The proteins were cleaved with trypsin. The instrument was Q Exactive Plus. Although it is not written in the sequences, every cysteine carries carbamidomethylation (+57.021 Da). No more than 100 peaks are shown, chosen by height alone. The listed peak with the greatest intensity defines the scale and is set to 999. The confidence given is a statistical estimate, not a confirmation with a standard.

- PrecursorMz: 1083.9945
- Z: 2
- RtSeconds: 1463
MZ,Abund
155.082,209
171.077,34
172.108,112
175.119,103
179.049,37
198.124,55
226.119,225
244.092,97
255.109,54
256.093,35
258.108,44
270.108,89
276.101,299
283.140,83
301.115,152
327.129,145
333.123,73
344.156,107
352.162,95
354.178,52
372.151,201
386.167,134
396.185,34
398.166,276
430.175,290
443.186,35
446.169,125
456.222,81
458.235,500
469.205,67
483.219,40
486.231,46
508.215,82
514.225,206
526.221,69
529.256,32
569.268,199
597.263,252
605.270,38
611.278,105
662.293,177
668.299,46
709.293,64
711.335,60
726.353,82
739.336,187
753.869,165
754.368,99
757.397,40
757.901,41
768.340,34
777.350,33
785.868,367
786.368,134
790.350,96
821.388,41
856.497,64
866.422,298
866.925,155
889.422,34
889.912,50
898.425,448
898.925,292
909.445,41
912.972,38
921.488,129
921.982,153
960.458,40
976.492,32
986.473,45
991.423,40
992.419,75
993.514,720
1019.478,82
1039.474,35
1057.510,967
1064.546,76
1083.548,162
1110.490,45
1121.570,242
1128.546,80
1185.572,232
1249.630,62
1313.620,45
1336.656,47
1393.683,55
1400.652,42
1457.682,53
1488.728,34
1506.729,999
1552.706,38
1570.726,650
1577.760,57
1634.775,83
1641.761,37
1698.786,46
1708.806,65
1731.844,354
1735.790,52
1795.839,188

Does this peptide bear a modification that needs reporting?
Yes. Mods: oxidation on P9 and oxidation on M20.

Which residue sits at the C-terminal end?
Residue: arginine (R).

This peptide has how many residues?
24 residues in total.

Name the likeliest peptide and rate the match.
GDAGAPGAP[+15.9949]GSQGAPGLQGM[+15.9949]PGER
How sure: 85%

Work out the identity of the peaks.
internal PG = 155.082, internal P[+15.9949]G = 171.077, y1 = 175.119, internal GAP = 226.119, b3 = 244.092, internal P[+15.9949]GS = 258.108, internal GAPG = 283.140, b4 = 301.115, internal QGM[+15.9949] = 333.123, y3-NH3 = 344.156, internal QGAP = 354.178, b5 = 372.151, internal P[+15.9949]GSQ = 386.167, internal PGAP[+15.9949]G = 396.185, internal QGM[+15.9949]P = 430.175, internal P[+15.9949]GSQG = 443.186, y4 = 458.235, b6 = 469.205, internal PGAP[+15.9949]GS = 483.219, b7-H2O = 508.215, internal P[+15.9949]GSQGA = 514.225, b7 = 526.221, a8 = 569.268, b8 = 597.263, y5 = 605.270, y6 = 662.293, y7-CH4SO = 726.353, y16-CH4SO(2+) = 753.869, y16-CH4SO(2+) 13C = 754.368, y16-NH3(2+) = 777.350, y16(2+) = 785.868, y16(2+) 13C = 786.368, y7 = 790.350, y17(2+) = 821.388, y19-CH4SO(2+) = 866.422, y19-CH4SO(2+) 13C = 866.925, y19-H2O(2+) = 889.422, y19-NH3(2+) = 889.912, y19(2+) = 898.425, y19(2+) 13C = 898.925, y9 = 960.458, y10-CH4SO = 993.514, y10 = 1057.510, y11-CH4SO = 1064.546, b14 = 1110.490, y12-CH4SO = 1121.570, y11 = 1128.546, y12 = 1185.572, y13-CH4SO = 1249.630, y13 = 1313.620, y14-CH4SO = 1336.656, y15-CH4SO = 1393.683, y14 = 1400.652, y15 = 1457.682, y16-CH4SO = 1506.729, y16-H2O = 1552.706, y16 = 1570.726, y17-CH4SO = 1577.760, y17 = 1641.761, y18 = 1698.786, y19-CH4SO = 1731.844, y19 = 1795.839

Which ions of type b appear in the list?
b3, b4, b5, b6, b7, b8 and b14.